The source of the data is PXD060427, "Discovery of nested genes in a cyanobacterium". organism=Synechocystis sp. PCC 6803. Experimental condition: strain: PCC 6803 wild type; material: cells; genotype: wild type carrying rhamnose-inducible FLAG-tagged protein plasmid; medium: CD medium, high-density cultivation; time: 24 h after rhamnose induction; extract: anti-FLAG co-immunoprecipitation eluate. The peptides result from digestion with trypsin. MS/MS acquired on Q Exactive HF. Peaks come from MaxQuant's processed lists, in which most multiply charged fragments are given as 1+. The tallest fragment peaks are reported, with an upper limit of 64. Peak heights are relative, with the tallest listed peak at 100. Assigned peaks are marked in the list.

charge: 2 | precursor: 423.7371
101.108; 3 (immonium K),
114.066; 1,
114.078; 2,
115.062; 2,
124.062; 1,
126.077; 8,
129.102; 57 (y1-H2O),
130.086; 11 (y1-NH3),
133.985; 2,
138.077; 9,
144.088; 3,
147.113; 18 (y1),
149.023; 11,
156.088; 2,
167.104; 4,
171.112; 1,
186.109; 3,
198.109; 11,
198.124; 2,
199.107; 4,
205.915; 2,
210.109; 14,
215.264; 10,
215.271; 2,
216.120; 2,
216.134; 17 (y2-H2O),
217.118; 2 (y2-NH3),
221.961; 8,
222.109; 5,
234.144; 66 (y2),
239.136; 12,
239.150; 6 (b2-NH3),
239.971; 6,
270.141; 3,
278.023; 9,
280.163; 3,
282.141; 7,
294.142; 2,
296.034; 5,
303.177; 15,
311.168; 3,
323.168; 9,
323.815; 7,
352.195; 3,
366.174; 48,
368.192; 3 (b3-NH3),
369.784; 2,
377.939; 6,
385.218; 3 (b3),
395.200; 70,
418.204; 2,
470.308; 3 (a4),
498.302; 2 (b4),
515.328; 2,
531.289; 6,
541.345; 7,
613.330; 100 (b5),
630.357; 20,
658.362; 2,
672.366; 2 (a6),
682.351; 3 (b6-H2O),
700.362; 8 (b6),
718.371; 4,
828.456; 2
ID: VREIDSK (prob. 95%)
Modifications: none
Formula: C35H63N11O13
Theoretical neutral mass: 845.4607 Da
Share of listed intensity explained: 45%
Organism: Synechocystis sp.
Neutral mass: 845.460 Da
Order taken from the database: V1-E3